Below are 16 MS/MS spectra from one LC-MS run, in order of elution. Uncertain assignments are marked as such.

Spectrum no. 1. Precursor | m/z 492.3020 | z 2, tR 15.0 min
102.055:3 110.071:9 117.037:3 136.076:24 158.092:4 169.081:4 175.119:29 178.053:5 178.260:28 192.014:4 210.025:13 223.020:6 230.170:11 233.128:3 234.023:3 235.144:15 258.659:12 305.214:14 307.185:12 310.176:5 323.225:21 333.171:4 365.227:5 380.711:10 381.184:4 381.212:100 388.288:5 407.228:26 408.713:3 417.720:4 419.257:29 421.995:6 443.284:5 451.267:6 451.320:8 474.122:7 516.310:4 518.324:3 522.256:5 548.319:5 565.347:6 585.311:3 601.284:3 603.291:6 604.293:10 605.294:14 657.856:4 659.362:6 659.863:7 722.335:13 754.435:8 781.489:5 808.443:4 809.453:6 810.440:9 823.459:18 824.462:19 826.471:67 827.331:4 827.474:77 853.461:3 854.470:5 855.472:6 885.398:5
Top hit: [+304.2071]-GGPPPVR, probability 0.75
Fragment assignments:
158.09	y1-NH3
175.12	y1
305.21	tag ion
419.26	b2
451.27	y4-NH3
516.31	b3
548.32	y5-NH3
565.35	y5

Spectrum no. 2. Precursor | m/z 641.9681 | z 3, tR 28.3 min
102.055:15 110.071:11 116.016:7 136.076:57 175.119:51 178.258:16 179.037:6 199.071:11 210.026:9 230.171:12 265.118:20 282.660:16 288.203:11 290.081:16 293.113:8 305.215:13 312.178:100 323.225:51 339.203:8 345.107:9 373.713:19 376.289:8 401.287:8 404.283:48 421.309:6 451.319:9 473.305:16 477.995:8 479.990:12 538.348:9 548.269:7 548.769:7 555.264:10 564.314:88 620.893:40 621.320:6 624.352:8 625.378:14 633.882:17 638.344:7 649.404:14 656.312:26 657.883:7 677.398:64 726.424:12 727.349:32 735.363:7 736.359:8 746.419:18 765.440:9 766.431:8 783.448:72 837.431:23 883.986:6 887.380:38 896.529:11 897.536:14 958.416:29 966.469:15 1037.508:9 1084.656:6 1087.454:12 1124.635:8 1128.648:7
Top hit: [+304.2071]-VC[+57.0215]LC[+57.0215]EAC[+57.0215]ATQDHR, probability 0.99
Fragment assignments:
102.06	imm E
110.07	imm H
175.12	y1
290.08	C[+57.0215]E internal
305.22	tag ion
312.18	y2
376.29	a1
404.28	b1
555.26	y4
564.31	b2
649.40	a3
656.31	y5
677.40	b3
727.35	y6
837.43	b4
887.38	y7
958.42	y8
966.47	b5
1037.51	b6
1087.45	y9
Likely co-fragmented peptide: [+304.2071]-YEDSNNLGTSHLLR/3 at m/z 641.67, with y2 288.20, y3 401.29, y4 538.35, y5 625.38, y6 726.42, y7 783.45, y8 896.53

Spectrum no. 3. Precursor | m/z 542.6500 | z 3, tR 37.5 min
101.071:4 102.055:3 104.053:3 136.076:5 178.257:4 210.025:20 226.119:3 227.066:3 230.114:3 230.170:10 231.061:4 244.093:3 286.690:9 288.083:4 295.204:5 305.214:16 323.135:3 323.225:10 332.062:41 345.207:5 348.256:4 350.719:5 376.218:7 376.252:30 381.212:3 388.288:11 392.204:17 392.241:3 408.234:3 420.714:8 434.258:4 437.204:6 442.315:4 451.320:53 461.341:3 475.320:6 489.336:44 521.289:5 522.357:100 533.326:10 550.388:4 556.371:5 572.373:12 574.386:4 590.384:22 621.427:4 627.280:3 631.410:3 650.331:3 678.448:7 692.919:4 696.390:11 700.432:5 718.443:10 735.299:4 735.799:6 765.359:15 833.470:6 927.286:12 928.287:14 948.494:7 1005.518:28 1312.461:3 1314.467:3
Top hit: [+304.2071]-ALTQDDGVAK[+304.2071], probability 0.99
Fragment assignments:
101.07	imm Q
230.11	TQ internal
231.06	DD internal
244.09	QD internal
288.08	DDG internal
305.21	tag ion
348.26	a1
376.25	b1
451.32	y1
461.34	a2
489.34	b2
522.36	y2
572.37	b3-H2O
590.38	b3
621.43	y3
678.45	y4
700.43	b4-H2O
718.44	b4
833.47	b5
948.49	b6
1005.52	b7

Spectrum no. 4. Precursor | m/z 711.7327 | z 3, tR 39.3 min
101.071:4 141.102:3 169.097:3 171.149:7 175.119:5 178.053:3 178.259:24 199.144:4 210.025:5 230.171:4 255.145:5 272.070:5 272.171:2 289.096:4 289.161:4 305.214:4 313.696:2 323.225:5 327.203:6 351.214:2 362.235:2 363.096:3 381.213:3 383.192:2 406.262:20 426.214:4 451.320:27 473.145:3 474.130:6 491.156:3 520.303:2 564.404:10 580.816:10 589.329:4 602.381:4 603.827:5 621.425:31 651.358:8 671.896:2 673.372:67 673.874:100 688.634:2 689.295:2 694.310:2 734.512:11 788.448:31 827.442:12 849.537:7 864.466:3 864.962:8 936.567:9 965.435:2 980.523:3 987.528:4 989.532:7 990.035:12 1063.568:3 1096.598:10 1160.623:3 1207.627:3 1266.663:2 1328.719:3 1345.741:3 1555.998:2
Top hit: [+304.2071]-TPVADPAPPRPPPYTPR, probability 0.90
Fragment assignments:
175.12	y1
255.15	y2-NH3
272.17	y2
305.21	tag ion
351.21	PPR internal
383.19	PVAD internal
406.26	b1
580.82	y10-NH3++
589.33	y10++
602.38	b3
673.37	y12++
673.87	y12++ iso1
788.45	b5
827.44	y7
864.47	y16++
1063.57	y9-NH3
1160.62	y10-NH3
1328.72	y12-NH3
1345.74	y12

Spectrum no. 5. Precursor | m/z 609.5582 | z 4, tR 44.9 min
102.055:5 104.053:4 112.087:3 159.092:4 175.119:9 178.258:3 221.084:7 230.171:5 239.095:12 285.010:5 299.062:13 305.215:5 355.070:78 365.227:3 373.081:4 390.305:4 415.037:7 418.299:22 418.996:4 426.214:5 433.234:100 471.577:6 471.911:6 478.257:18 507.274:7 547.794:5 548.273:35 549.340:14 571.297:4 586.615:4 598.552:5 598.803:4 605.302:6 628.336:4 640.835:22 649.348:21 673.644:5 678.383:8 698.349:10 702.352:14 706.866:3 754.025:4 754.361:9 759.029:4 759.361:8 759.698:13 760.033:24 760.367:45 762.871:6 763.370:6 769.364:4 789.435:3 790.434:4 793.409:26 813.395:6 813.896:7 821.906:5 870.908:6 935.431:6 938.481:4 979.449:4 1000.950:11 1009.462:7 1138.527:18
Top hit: [+304.2071]-LMEDTEDWRPRPGTGQSR, probability 0.99
Fragment assignments:
102.06	imm E
104.05	imm M
112.09	imm R-NH3
159.09	imm W
175.12	y1
305.22	tag ion
390.31	a1
418.30	b1
433.23	y11+++
471.58	y12+++
471.91	y12+++ iso1
478.26	y9++
547.79	y10-NH3++
549.34	b2
586.62	y15+++
605.30	y6
640.84	y11-NH3++
649.35	y11++
678.38	b3
698.35	y12-NH3++
702.35	y7
706.87	y12++
762.87	y13-NH3++
763.37	y13-NH3++ iso1
793.41	b4
813.40	y14-NH3++
813.90	y14-NH3++ iso1
821.91	y14++
870.91	y15-NH3++
935.43	y16-NH3++
938.48	y9-NH3
1000.95	y17-NH3++
1009.46	y17++
1138.53	b7

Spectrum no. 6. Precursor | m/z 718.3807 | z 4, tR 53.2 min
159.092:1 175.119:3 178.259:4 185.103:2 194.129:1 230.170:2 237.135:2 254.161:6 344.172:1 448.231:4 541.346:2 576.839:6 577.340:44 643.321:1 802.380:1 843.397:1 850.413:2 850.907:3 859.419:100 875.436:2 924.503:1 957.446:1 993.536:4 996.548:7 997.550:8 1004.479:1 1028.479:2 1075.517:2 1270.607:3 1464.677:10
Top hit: [+304.2071]-K[+304.2071]EATDPRPYEAENAIESWR, probability 0.90
Fragment assignments:
159.09	imm W
175.12	y1
254.16	PR internal
344.17	y2-NH3
448.23	y3
577.34	b5++
643.32	PRPYE internal
802.38	y13-NH3++
850.41	y14-H2O++
850.91	y14-NH3++
859.42	y14++
875.44	y7
1004.48	y8
1075.52	y9
1464.68	y12

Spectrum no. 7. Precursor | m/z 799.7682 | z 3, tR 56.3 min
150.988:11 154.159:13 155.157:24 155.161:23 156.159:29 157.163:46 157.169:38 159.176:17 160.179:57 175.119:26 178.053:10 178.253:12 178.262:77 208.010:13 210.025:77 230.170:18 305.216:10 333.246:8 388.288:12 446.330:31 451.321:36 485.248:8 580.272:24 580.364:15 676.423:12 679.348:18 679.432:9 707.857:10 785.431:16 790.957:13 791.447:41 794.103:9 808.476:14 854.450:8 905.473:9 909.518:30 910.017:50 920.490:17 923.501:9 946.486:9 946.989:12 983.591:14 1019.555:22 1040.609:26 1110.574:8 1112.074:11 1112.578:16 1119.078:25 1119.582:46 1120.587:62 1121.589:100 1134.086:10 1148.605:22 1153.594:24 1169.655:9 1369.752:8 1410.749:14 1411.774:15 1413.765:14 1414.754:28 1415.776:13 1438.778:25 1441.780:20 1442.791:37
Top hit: [+304.2071]-C[+57.0215]DLHRLEEGPPVTTVLTR, probability 0.90
Fragment assignments:
175.12	y1
305.22	tag ion
485.25	b5-NH3++
580.27	b2
679.35	b8++
707.86	b9++
794.10	p-NH3+++
854.45	b12++
909.52	y16++
910.02	y16++ iso1
946.49	b14-H2O++
946.99	b14-NH3++
983.59	y9
1040.61	y10
1169.66	y11
1411.77	y13

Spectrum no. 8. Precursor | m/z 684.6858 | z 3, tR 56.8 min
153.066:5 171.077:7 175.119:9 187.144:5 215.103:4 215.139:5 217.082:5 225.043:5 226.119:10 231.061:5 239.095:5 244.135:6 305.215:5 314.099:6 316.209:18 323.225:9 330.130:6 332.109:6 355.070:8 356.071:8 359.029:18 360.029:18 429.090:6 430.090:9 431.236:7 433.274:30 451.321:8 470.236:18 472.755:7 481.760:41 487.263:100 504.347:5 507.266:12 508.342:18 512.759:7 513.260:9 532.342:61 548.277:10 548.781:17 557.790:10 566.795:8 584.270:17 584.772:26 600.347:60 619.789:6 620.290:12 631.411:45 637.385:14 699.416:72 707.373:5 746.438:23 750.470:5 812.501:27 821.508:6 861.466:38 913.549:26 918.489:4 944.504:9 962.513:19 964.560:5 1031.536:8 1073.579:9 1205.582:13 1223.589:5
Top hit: [+304.2071]-C[+57.0215]LEDM[+15.9949]FDALEGK[+304.2071], probability 0.90
Fragment assignments:
305.22	tag ion
451.32	y1
508.34	y2
637.39	y3
707.37	b3
750.47	y4
821.51	y5

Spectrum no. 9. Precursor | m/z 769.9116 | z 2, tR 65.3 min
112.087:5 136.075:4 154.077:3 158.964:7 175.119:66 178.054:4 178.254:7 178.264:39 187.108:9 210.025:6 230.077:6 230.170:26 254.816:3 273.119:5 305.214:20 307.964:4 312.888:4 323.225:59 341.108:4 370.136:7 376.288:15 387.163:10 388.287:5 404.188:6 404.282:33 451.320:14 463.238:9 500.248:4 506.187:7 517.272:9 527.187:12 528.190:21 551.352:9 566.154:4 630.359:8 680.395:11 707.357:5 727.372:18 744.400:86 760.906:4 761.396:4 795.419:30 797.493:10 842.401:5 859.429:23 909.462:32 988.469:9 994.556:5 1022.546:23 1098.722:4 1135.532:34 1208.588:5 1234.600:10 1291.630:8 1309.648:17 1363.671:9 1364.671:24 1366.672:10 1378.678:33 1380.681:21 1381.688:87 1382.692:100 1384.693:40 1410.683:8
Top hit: [+304.2071]-VFEDNLLNDR, probability 0.99
Fragment assignments:
112.09	imm R-NH3
175.12	y1
273.12	y2-NH3
305.21	tag ion
376.29	a1
387.16	y3-NH3
404.19	y3
404.28	b1
500.25	y4-NH3
506.19	FEDN internal
517.27	y4
551.35	b2
630.36	y5
680.40	b3
727.37	y6-NH3
744.40	y6
760.91	p-H2O++
761.40	p-NH3++
795.42	b4
842.40	y7-NH3
859.43	y7
909.46	b5
988.47	y8
994.56	a6
1022.55	b6
1135.53	y9

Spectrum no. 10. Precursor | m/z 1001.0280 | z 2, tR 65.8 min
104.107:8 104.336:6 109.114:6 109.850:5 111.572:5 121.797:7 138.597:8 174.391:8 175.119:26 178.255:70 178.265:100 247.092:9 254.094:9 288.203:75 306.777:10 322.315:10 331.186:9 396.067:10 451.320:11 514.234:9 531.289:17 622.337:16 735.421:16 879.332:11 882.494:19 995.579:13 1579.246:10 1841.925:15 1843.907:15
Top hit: [+304.2071]-TSEIFLSSTAEGADLR, probability 0.90
Fragment assignments:
175.12	y1
288.20	y2
531.29	y5
622.34	b3
735.42	b4
882.49	b5
995.58	b6

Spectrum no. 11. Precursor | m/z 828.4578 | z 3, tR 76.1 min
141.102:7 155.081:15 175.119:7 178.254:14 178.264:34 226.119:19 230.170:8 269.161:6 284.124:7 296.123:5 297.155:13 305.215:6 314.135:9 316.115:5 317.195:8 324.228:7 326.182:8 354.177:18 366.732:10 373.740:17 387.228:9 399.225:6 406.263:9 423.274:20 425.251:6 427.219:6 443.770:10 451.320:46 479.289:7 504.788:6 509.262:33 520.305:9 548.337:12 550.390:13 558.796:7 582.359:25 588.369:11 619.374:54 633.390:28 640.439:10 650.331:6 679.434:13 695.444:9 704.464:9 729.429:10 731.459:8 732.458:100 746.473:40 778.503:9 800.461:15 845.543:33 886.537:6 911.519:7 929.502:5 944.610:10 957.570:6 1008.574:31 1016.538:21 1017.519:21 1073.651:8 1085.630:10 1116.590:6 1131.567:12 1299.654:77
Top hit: [+304.2071]-SGVALPGAAGVPADSEAGLLEAAR, probability 0.99
Fragment assignments:
175.12	y1
226.12	PGA internal
284.12	PAD internal
297.16	PGAA internal
305.22	tag ion
317.20	y3
354.18	PGAAG internal
548.34	b3
619.37	b4
650.33	y13++
704.46	a5
729.43	y7
732.46	b5
800.46	y8
886.54	b7
929.50	y9
957.57	b8
1016.54	y10
1085.63	b10
1131.57	y11
1299.65	y13

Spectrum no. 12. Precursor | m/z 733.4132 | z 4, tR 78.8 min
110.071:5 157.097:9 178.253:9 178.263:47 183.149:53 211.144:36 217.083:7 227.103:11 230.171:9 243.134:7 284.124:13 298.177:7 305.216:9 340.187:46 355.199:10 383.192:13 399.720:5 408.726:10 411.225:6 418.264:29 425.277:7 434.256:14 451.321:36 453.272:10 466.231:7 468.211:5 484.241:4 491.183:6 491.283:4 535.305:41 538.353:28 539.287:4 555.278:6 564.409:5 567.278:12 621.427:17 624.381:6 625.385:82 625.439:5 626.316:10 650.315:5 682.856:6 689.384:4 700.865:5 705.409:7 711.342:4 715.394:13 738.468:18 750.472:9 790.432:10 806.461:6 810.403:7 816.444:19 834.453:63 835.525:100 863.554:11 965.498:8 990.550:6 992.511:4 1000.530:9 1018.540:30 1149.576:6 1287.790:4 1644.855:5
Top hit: [+304.2071]-ETPTTPSPEGVTAAPLEIPISSK[+304.2071], probability 0.90
Fragment assignments:
157.10	GV internal
183.15	PL-CO internal
211.14	PL internal
227.10	PE internal
243.13	LE internal
284.12	PEG internal
298.18	PIS internal
305.22	tag ion
340.19	PLE internal
383.19	TPSP internal
411.23	APLE internal
418.26	y5++
434.26	b1
451.32	y1
453.27	PLEI internal
468.21	PSPEG internal
484.24	PTTPS internal
535.31	b2
538.35	y2
555.28	PEGVTA internal
567.28	PSPEGV internal
625.39	y3
715.39	b4-H2O
738.47	y4
806.46	a5
816.44	b5-H2O
834.45	b5
835.53	y5
990.55	a7
1000.53	b7-H2O
1018.54	b7
1287.79	y9

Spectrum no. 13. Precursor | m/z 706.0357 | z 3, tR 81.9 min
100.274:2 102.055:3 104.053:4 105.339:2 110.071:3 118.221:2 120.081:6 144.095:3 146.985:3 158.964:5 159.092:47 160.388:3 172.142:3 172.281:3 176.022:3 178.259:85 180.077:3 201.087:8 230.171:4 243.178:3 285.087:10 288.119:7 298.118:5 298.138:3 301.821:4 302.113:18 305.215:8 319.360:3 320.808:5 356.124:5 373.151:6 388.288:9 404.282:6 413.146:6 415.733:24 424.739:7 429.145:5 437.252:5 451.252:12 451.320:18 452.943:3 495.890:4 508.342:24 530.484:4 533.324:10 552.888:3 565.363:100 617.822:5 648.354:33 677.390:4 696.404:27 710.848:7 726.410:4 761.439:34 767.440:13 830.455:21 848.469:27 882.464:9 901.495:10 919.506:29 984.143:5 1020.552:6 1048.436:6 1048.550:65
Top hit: [+304.2071]-VEDLSAEWDAMGGK[+304.2071], probability 0.99
Fragment assignments:
102.06	imm E
104.05	imm M
159.09	imm W
201.09	AE internal
288.12	SAE internal
302.11	WD internal
305.22	tag ion
373.15	WDA internal
404.28	b1
451.32	y1
508.34	y2
533.32	b2
565.36	y3
648.35	b3
696.40	y4
761.44	b4
767.44	y5
830.46	b5-H2O
848.47	b5
882.46	y6
901.50	b6-H2O
919.51	b6
1020.55	a7
1048.55	b7

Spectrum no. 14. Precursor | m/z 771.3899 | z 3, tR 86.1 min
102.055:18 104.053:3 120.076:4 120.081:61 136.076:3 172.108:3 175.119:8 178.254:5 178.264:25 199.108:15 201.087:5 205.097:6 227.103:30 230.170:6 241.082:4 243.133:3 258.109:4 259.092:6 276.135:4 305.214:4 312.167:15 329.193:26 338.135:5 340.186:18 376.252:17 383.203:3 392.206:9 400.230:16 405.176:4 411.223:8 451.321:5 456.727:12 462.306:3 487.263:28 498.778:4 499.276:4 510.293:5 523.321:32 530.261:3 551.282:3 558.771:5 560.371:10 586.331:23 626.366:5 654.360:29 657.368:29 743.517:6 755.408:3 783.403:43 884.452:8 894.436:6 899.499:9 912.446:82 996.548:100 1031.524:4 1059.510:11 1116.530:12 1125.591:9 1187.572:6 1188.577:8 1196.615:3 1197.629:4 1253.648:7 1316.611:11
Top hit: [+304.2071]-AFMEEFGAEPELAVSAPGR, probability 0.99
Fragment assignments:
102.06	imm E
104.05	imm M
120.08	imm F
175.12	y1
199.11	EP-CO internal
201.09	AE internal
205.10	FG internal
227.10	EP internal
241.08	EE-H2O internal
243.13	EL internal
258.11	GAE internal
259.09	EE internal
276.14	FGA internal
305.21	tag ion
312.17	y3-NH3
329.19	y3
340.19	PEL internal
376.25	b1
383.20	y4-NH3
400.23	y4
405.18	EFGA internal
411.22	PELA internal
487.26	y5
498.78	y10++
499.28	y10++ iso1
510.29	PELAV internal
523.32	b2
586.33	y6
626.37	a3
654.36	b3
657.37	y7
755.41	a4
783.40	b4
884.45	a5
894.44	b5-H2O
899.50	y9
912.45	b5
996.55	y10
1031.52	a6
1059.51	b6
1116.53	b7
1125.59	y11
1187.57	b8
1188.58	b8 iso1
1253.65	y13
1316.61	b9

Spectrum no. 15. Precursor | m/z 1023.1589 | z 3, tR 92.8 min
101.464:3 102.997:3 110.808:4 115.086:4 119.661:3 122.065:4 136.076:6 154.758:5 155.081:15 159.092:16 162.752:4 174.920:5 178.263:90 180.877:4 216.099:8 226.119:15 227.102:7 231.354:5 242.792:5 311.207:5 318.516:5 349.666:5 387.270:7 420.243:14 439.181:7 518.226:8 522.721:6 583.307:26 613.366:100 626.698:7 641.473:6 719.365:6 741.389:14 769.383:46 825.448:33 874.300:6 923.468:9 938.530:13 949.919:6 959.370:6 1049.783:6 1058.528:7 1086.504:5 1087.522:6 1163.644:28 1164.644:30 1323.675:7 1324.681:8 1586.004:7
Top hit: [+304.2071]-DYWPGYAEGNTWC[+57.0215]PGALPDPEIVR, probability 0.90
Fragment assignments:
136.08	imm Y
155.08	PG internal
159.09	imm W
216.10	NT internal
226.12	PGA internal
227.10	PE internal
387.27	y3
420.24	b1
439.18	PDPE internal
518.23	PGYAE internal
583.31	b2
613.37	y5
741.39	a3
769.38	b3
825.45	y7
923.47	b5
938.53	y8
1163.64	y11
1164.64	y11 iso1
1323.68	y12
1324.68	y12 iso1

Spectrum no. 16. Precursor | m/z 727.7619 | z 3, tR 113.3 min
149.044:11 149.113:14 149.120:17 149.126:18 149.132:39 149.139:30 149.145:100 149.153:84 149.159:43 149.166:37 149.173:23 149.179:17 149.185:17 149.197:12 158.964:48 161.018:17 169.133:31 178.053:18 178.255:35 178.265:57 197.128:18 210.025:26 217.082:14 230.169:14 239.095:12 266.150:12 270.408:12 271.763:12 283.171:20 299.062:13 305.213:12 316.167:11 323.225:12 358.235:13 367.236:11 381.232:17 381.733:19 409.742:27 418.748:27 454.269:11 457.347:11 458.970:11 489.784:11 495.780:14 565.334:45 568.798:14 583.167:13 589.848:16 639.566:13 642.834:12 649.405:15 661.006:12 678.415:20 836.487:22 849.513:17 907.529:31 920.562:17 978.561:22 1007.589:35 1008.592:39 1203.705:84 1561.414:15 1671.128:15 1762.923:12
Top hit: [+304.2071]-LM[+15.9949]ITGAAPVSATVLTFLR, probability 0.99
Fragment assignments:
305.21	tag ion
495.78	y9-NH3++
565.33	b2
649.41	y5
678.42	b3
836.49	b5
849.51	y7
907.53	b6
920.56	y8
978.56	b7
1007.59	y9
1008.59	y9 iso1
1203.71	y11

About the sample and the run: Species of origin: Mus musculus. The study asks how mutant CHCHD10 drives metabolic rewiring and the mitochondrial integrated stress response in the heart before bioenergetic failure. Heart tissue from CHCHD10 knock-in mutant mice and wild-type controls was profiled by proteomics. Experimental condition: material: heart. Protein digestion was performed with trypsin. Run on Orbitrap Fusion Lumos, fragmented with HCD.